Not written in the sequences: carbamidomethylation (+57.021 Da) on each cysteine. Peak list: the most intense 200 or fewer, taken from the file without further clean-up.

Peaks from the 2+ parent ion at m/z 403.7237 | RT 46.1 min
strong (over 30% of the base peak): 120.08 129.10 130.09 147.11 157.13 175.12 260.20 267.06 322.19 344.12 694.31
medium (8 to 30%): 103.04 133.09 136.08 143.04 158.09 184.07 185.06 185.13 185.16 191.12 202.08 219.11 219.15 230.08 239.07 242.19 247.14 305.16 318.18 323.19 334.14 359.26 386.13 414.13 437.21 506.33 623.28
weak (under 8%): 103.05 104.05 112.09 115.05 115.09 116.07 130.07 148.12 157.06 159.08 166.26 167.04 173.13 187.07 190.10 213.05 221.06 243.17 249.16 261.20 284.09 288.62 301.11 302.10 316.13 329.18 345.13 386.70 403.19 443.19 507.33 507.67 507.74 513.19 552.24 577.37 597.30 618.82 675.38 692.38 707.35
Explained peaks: y1 +K (147.11), y2 +L (260.20), y3 +V (359.26), y4 +F (506.33), y5 +A (577.37), b2 +ND (230.08), b3 +A (301.11), y1-H2O (129.10), y1-NH3 (130.09), y2-H2O (242.19), y2-NH3 (243.17), b2-NH3 (213.05), b3-NH3 (284.09), a2 (202.08), int AFV (318.18), int DAF (334.14), immonium F (120.08), y1 isotope (148.12), y2 isotope (261.20), y4 isotope (507.33)
ID: NDAFVLK (0.99)
Formula: C37H59N9O11 | Precursor error: -0.7 ppm | Intensity explained: 43% | Order taken from the database: N1-D2

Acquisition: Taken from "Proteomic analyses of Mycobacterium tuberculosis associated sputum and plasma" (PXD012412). The study covers Mycobacterium tuberculosis and Homo sapiens. The sample: extract: FASP tryptic digest. The proteins were cleaved with trypsin. The instrument in this experiment was Q Exactive; ions were fragmented by HCD.